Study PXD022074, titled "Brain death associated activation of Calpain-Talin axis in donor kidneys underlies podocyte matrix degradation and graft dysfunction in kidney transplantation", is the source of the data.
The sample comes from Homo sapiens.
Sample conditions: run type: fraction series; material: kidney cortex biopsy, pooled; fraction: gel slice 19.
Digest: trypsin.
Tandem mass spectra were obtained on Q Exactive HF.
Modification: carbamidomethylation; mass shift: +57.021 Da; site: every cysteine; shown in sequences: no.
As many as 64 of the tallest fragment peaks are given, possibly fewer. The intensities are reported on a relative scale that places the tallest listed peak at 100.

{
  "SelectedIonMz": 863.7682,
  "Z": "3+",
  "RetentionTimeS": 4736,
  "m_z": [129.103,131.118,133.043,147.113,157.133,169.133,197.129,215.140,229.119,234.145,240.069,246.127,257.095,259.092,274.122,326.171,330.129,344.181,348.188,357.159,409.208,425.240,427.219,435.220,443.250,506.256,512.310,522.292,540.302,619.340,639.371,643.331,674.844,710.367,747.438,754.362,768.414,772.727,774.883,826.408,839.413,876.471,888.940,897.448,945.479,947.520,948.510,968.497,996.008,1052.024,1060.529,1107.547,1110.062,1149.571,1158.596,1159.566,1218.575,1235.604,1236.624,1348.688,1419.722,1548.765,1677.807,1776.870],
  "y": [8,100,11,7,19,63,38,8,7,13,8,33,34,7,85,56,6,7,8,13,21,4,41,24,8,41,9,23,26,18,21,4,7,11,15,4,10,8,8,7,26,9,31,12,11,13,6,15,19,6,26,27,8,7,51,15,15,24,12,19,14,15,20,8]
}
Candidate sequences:
- ICPVETLVEEAIQCAEKIASNSK [near certain]
Modified residues: only the fixed ones | Elemental formula: C109H185N29O39S2 | Monoisotopic mass: 2588.2826 Da | Matched intensity: 76% | From protein: Enoyl-CoA hydratase, mitochondrial (ECHS1, P30084) | Location: 212-234 | Protein's organism: Homo sapiens
Assigned peaks: y1-H2O = 129.103, immonium C(cam) = 133.043, y1 = 147.113, internal PV-CO = 169.133, internal PV = 197.129, internal TL = 215.140, internal VE = 229.119, y2 = 234.145, a2 = 246.127, internal EE = 259.092, b2 = 274.122, internal PVE = 326.171, internal EEA = 330.129, internal ETL = 344.181, y3 = 348.188, internal CPV = 357.159, internal PVET = 427.219, y4 = 435.220, internal VETL = 443.250, y5 = 506.256, internal PVETL = 540.302, y6 = 619.340, internal PVETLV = 639.371, y12++ = 674.844, y13++ = 710.367, y7 = 747.438, y21+++ = 772.727, y14++ = 774.883, y15++ = 839.413, y8 = 876.471, y16++ = 888.940, y17++ = 945.479, y9 = 947.520, y18++ = 996.008, y19-NH3++ = 1052.024, y19++ = 1060.529, y10 = 1107.547, y20++ = 1110.062, y21-H2O++ = 1149.571, y21++ = 1158.596, y11-NH3 = 1218.575, y11 = 1235.604, y12 = 1348.688, y13 = 1419.722, y14 = 1548.765, y15 = 1677.807, y16 = 1776.870